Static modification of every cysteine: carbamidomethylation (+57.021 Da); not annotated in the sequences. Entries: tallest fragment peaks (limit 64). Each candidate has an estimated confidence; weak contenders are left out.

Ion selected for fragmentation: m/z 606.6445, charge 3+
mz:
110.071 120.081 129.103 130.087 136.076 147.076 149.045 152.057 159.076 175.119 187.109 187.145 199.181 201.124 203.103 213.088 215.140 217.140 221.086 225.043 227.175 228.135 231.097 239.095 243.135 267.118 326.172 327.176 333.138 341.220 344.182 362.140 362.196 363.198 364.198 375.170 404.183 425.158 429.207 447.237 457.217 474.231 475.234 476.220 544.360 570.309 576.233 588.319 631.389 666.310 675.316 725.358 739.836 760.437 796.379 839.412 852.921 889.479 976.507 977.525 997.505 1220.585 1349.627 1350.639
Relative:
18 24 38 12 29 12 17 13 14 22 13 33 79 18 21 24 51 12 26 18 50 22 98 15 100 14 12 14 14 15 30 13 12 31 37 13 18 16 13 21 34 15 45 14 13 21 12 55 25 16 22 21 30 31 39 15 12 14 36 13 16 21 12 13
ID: LLLEEDESEESGAIKR (prob. 99%)
Modified residues: none | Mass error: +3.4 ppm | Bond coverage: 11 of 15 | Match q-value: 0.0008 | Protein match: DnaJ homolog subfamily C member 13 isoform X3 (LOC101887092, A0AC58IT53) | Location: 853-868 | Organism: Danio rerio | Observed mass: 1816.912 Da | Order taken from the database: D6-E7, G12-K15
Assignments: [(175.119, "y1"), (544.360, "y5"), (631.389, "y6"), (760.437, "y7"), (889.479, "y8"), (976.507, "y9"), (1220.585, "y11"), (1349.627, "y12"), (675.316, "y12²⁺"), (739.836, "y13²⁺"), (796.379, "y14²⁺"), (852.921, "y15²⁺"), (227.175, "b2"), (666.310, "y12-H2O²⁺"), (199.181, "a2"), (1350.639, "y12 isotope")]

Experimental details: The biological material was derived from Danio rerio. Zebrafish carrying CRISPR knockout alleles of naa80, the actin N-terminal acetyltransferase, were used to test whether Naa80 acetylates actins in vivo. Skeletal muscle, heart and gut from wild-type, heterozygous and homozygous (two allele) adult fish were analysed by shotgun proteomics to read actin N-terminal acetylation status. Sample details: material: gut; genotype: wild type. Digestion enzyme: trypsin. Fragment spectra were generated by HCD and measured on Orbitrap Exploris 480.